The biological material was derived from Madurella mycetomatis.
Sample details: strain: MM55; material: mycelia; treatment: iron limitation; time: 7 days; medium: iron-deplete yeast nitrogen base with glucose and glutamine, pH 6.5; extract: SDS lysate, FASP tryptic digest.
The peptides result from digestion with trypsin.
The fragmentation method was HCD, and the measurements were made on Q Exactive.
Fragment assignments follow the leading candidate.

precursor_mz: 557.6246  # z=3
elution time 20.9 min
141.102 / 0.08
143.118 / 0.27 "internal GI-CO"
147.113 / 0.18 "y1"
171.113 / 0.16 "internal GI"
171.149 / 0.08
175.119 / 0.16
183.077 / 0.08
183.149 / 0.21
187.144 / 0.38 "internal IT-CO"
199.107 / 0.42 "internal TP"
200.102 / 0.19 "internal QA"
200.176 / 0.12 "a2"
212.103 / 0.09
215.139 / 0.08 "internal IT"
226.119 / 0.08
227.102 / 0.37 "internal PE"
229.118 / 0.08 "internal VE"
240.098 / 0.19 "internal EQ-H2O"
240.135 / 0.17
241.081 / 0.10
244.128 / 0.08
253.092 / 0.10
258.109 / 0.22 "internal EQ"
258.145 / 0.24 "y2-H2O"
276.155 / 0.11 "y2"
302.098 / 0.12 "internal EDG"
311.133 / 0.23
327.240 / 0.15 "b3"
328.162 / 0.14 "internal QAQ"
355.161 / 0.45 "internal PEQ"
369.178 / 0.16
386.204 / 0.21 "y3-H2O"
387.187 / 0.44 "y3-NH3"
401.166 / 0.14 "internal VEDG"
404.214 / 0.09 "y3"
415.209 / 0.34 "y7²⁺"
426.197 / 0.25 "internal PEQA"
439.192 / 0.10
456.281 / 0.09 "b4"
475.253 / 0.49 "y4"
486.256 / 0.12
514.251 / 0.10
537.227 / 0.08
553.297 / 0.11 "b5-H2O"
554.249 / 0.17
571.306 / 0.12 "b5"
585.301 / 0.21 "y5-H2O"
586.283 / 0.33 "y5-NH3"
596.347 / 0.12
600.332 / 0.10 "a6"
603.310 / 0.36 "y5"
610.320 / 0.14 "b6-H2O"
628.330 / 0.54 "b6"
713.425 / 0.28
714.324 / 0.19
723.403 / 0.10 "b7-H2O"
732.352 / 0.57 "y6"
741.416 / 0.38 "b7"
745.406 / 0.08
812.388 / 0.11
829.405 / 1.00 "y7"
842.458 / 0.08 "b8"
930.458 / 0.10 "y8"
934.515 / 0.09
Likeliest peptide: KVVEDGITPEQAQEK (confidence 0.99)
Precursor mass error: -0.2 ppm | Matched intensity: 77% | Cleavages seen: 12 of 14 | Species: Madurella mycetomatis | Order taken from the database: K1-V3